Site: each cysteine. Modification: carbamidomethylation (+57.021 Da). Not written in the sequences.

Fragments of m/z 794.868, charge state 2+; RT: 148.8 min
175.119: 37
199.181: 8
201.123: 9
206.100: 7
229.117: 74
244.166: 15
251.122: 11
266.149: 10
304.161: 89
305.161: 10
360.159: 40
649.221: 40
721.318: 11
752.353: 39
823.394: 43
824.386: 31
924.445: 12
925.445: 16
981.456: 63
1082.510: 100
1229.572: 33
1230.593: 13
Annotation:
y1 175.12
y2 304.16
y6 752.35
y7 823.39
y8 924.45
y9 981.46
y10 1082.51
y11 1229.57
b2 229.12
b3 360.16
a2 201.12
Candidate: IDMFTGTASFVDER, almost certain, 99%
Modifications: none; Backbone bonds with an ion: 9 of 13; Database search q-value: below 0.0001; Protein: Soluble pyridine nucleotide transhydrogenase (sthA, P57112); Residues: 109-122; Protein's organism: Pseudomonas aeruginosa; Precursor neutral mass: 1587.721 Da

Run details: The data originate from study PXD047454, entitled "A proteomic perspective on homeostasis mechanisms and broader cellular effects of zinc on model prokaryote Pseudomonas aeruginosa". Sample origin: Pseudomonas aeruginosa PAO1. The sample: material: cells; medium: M9 minimal medium; time: 16 h (mid-log phase). enzyme=trypsin. Analysis was carried out on Q Exactive.